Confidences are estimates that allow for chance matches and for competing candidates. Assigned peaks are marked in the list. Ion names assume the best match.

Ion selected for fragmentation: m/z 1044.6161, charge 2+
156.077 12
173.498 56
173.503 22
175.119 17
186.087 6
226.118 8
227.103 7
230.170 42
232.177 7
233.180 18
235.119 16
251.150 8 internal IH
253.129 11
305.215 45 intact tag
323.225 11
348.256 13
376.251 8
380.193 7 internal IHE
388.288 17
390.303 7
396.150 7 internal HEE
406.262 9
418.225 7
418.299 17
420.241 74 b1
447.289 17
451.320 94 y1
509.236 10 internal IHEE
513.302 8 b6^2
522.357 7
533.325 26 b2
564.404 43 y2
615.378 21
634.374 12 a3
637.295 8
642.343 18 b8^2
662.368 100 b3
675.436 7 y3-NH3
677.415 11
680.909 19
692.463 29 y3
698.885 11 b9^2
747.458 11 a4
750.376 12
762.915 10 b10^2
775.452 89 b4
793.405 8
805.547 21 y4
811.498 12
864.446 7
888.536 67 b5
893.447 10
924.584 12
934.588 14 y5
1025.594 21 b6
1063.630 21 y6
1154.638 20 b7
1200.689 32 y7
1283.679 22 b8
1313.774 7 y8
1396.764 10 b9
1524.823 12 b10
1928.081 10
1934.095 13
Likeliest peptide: [TMTpro]-DIEIIHEELQLK[TMTpro] 99%
Mods: a TMTpro tag on the N-terminus and a TMTpro tag on K12; Precursor error: +2.5 ppm; Backbone bonds with an ion: 11 of 11; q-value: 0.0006; Observed mass: 2087.218 Da; Order not fixed by the main ion series: none

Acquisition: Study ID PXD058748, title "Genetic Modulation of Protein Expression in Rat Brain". The material is from Rattus norvegicus. Experimental condition: material: whole brain. Proteolytic enzyme: trypsin. MS2 spectra: HCD, acquired on Orbitrap Fusion.